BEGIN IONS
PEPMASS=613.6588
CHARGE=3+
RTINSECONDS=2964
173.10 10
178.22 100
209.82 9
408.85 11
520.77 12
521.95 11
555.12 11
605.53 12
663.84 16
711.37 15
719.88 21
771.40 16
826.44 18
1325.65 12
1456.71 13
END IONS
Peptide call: ASK[GG]IGEVDVEQHTLAK, 0.90
Mass error: +0.6 ppm
Intensity explained: 27%
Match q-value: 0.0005
Source protein: G2/mitotic-specific cyclin-B1 (CCNB1, P14635)
Species: Homo sapiens
Neutral mass: 1837.955 Da
Order not fixed by the main ion series: A1-K3, G5-V7, D8-V9, E10-K16
Assigned peaks:
y9++ 520.77
y13-NH3++ 711.37
y13++ 719.88
y7 826.44
y12 1325.65

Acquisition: The sample analysed here came from Homo sapiens. The sample: strain: HEK293T; material: cells; genotype: mysterin RING finger and RZ finger mutant (H4014N/H4509A) overexpression; extract: K-ε-GG ubiquitin remnant peptide enrichment. Enzymatic digestion was performed using trypsin. Fragmentation: HCD; instrument: Orbitrap Fusion Lumos.